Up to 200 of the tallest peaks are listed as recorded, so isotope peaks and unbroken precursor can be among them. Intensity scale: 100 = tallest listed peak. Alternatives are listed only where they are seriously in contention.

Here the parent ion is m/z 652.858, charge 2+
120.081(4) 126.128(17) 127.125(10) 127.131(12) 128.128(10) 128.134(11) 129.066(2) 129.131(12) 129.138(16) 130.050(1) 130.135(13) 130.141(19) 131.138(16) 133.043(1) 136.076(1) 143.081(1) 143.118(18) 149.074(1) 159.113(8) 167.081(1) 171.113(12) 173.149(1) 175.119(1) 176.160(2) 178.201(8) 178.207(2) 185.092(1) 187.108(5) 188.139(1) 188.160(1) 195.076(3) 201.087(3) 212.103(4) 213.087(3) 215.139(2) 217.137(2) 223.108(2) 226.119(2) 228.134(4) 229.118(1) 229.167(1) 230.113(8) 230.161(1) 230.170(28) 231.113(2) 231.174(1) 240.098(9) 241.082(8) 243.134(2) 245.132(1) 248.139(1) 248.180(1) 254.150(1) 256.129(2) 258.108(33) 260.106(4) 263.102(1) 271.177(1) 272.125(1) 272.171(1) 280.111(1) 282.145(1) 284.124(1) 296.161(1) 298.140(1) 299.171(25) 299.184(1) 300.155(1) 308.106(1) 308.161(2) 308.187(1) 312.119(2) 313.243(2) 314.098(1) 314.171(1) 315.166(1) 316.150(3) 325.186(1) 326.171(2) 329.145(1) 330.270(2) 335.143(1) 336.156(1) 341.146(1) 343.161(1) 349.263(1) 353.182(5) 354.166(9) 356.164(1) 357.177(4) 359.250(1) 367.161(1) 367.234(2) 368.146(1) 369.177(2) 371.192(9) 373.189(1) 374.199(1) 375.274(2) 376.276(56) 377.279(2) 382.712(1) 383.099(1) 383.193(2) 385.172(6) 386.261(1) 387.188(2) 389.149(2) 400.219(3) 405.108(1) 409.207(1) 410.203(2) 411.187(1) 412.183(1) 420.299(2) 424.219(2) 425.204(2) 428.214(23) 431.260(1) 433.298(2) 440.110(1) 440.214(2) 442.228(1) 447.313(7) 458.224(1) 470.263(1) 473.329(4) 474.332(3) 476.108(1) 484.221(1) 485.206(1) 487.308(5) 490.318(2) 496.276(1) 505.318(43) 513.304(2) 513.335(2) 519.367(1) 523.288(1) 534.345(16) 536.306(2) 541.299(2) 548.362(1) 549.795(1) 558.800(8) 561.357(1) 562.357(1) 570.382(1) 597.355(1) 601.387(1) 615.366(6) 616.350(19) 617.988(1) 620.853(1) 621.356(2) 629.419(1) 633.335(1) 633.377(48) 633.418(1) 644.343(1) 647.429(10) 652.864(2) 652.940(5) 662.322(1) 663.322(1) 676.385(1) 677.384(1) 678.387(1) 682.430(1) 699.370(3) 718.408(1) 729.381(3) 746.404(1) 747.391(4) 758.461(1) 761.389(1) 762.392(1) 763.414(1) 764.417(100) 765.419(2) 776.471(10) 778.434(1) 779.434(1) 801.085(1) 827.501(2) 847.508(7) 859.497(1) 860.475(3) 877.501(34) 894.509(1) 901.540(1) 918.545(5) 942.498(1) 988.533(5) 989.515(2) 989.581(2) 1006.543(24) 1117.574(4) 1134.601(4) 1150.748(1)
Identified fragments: 126.128 = tag reporter; 127.125 = tag reporter; 127.131 = tag reporter; 128.128 = tag reporter; 128.134 = tag reporter; 129.131 = tag reporter; 129.138 = tag reporter; 130.135 = tag reporter; 130.141 = tag reporter; 131.138 = tag reporter; 143.118 = a2; 171.113 = b2; 215.139 = internal EI-CO; 217.137 = internal IM-CO; 228.134 = internal VQ; 230.113 = internal QE-CO; 230.170 = tag ion; 231.174 = tag ion M+1; 240.098 = internal QE-H2O; 243.134 = internal EI; 245.132 = internal IM; 258.108 = internal QE; 260.106 = internal MQ; 271.177 = a3; 282.145 = b3-NH3; 299.171 = b3; 353.182 = internal QEI-H2O; 357.177 = internal VQE; 359.250 = y1-NH3; 371.192 = internal QEI; 373.189 = internal IMQ; 374.199 = y4-NH3²⁺; 376.276 = y1; 377.279 = y1 M+1; 382.712 = y4²⁺; 389.149 = internal MQE; 400.219 = a4; 410.203 = b4-H2O; 411.187 = b4-NH3; 428.214 = b4; 470.263 = internal VQEI; 487.308 = y2-H2O; 505.318 = y2; 513.304 = a5; 523.288 = b5-H2O; 541.299 = b5; 558.800 = y7-H2O²⁺; 615.366 = y3-H2O; 616.350 = y3-NH3; 633.377 = y3; 644.343 = prec-NH3²⁺; 746.404 = y4-H2O; 747.391 = y4-NH3; 764.417 = y4; 765.419 = y4 M+1; 859.497 = y5-H2O; 860.475 = y5-NH3; 877.501 = y5; 988.533 = y6-H2O; 989.515 = y6-NH3; 1006.543 = y6; 1117.574 = y7-NH3; 1134.601 = y7
First choice: AVQEIMQEK[TMT6plex] (99%)
Mods: a TMT 6/10/11-plex tag on K9 | Elemental formula: C53[13C]4H98N13[15N]O18S | Share of listed intensity explained: 72% | Bond coverage: 7 of 8 | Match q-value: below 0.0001 | Source protein: Trifunctional purine biosynthetic protein adenosine-3 (Gart, Q64737) | Position in protein: 170-178 | Taxon: Mus musculus | Precursor neutral mass: 1303.701 Da

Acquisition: The biological material was derived from Mus musculus. Recorded for this sample: run type: fraction series; material: liver; genotype: Hlcs floxed; time: 24 h fasted; tmt mix: eGFP-injected control and iCre-injected Hlcs liver knockout; fraction: 24. Digested with trypsin. MS/MS on Orbitrap Fusion Lumos, fragmentation by HCD.